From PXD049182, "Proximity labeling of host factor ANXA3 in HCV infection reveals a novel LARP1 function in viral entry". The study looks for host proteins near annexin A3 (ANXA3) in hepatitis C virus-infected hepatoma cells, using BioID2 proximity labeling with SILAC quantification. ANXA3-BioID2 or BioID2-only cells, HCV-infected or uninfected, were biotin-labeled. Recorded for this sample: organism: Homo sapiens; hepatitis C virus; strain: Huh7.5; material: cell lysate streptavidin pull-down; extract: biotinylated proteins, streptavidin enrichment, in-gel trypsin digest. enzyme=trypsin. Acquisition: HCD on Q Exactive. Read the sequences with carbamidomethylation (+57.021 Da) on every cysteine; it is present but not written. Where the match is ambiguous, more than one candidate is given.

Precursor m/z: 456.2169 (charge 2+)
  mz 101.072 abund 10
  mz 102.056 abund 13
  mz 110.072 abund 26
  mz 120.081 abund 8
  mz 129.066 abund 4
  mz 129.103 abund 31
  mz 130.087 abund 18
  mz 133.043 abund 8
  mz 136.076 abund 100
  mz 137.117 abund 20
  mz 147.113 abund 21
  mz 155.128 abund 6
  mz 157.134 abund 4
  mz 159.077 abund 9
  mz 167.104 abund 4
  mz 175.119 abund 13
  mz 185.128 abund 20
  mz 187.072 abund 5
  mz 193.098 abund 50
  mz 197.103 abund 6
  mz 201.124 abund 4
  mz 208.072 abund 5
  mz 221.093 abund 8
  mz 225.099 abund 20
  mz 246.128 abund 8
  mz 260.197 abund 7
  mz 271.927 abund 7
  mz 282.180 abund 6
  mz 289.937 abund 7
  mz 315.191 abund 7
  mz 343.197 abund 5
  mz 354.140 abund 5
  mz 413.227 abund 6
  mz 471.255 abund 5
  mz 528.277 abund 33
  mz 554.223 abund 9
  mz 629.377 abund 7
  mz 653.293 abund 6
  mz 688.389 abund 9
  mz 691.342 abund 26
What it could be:
1. GYYGQSAR[+10.0083] - firm
Modified residues: a heavy SILAC label on R8
Explained intensity: 47%
Precursor neutral mass: 910.419 Da
Labelled peaks:
* 185.128 = y(1)
* 343.197 = y(3)
* 471.255 = y(4)
* 528.277 = y(5)
* 691.342 = y(6)
* 221.093 = b(2)
* 193.098 = a(2)
* 159.077 = internal SA
* 101.072 = imm. Q
* 136.076 = imm. Y